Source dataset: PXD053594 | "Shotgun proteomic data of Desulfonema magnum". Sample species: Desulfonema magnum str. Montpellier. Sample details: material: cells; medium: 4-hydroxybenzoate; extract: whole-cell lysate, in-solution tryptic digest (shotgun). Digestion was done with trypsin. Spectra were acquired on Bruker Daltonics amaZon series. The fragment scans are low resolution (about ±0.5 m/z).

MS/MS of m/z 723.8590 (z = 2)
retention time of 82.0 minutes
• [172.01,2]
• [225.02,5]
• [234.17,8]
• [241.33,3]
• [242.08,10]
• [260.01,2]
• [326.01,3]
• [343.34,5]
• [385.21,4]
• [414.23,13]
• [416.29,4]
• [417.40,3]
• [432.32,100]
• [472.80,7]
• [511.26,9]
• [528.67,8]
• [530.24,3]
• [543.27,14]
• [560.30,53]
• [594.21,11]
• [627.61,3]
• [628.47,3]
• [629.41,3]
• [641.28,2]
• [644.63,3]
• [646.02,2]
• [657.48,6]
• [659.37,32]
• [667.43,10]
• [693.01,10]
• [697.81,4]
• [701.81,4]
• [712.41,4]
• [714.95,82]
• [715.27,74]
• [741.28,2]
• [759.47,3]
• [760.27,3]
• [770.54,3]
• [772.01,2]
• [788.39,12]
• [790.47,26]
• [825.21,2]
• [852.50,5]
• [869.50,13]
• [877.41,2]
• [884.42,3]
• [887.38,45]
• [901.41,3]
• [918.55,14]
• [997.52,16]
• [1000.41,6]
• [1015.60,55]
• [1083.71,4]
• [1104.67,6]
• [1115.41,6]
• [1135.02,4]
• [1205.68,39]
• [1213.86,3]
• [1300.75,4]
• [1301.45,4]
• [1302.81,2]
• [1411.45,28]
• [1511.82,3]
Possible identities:
1) IQTWQMVQPTSK, 0.99
Elemental formula: C64H103N17O19S | Calculated monoisotopic mass: 1445.7337 Da | Error: -20.9 ppm | Intensity explained: 70% | Cleavages seen: 10 of 11 | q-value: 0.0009 | Protein match: alcohol dehydrogenase (had, A0A975GQ62)
Peak identities: 234.17 (y2) | 432.32 (y4) | 560.30 (y5) | 659.37 (y6) | 790.47 (y7) | 918.55 (y8) | 1104.67 (y9) | 1205.68 (y10) | 667.43 (y11++) | 242.08 (b2) | 343.34 (b3) | 657.48 (b5) | 788.39 (b6) | 887.38 (b7) | 1015.60 (b8) | 1300.75 (b11) | 414.23 (y4-H2O) | 543.27 (y5-NH3) | 901.41 (y8-NH3) | 225.02 (b2-NH3) | 511.26 (b4-H2O) | 770.54 (b6-H2O) | 869.50 (b7-H2O) | 997.52 (b8-H2O) | 714.95 (p-H2O++)